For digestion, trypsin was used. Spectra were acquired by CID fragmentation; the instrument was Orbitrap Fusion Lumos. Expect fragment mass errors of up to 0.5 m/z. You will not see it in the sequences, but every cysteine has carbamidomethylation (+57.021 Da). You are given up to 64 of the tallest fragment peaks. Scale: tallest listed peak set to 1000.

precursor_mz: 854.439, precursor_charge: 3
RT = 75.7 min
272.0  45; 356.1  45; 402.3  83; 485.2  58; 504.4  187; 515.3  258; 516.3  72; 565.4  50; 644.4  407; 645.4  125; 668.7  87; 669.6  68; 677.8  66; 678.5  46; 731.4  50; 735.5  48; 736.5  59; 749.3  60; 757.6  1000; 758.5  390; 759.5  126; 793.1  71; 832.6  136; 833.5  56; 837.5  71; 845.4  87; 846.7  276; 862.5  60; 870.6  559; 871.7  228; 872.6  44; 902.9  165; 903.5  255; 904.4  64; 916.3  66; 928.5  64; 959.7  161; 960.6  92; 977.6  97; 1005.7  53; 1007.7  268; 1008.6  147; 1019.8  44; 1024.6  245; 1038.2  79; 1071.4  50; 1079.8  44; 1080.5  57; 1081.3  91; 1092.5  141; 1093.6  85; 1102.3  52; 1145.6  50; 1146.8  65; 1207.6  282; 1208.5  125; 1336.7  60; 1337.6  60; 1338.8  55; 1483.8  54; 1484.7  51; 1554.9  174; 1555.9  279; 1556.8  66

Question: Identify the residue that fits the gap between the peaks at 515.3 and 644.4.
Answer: Between the peaks lies a gap of 129.1, matching glutamate (E), for which the residue mass is 129.0.

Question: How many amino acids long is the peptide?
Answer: Length: 22 residues.

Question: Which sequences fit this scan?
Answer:
#1 GTISLSFRDDDEFAHLLELLNR - very strong, 99%

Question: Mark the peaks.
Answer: 402.3 y3+, 515.3 y4+, 644.4 y5+, 757.6 y6+, 870.6 y7+, 1007.7 y8+, 504.4 y8++, 677.8 y11++, 735.5 y12++, 793.1 y13++, 928.5 y15++, 1102.3 y18++, 1145.6 y19++, 862.5 b8+, 977.6 b9+, 1092.5 b10+, 1207.6 b11+, 1336.7 b12+, 1483.8 b13+, 1554.9 b14+, 846.7 b15++, 902.9 b16++, 959.7 b17++, 1080.5 b19++, 845.4 b8-NH3+, 837.5 b15-H2O++, 668.7 y16+++ or b12++, 516.3 y4+ iso1, 645.4 y5+ iso1, 758.5 y6+ iso1, 871.7 y7+ iso1, 1008.6 y8+ iso1, 1093.6 b10+ iso1, 1208.5 b11+ iso1, 1484.7 b13+ iso1

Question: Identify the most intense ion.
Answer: m/z 757.6 is identified as y6+, representing the last 6 residues (LELLNR), charge 1+.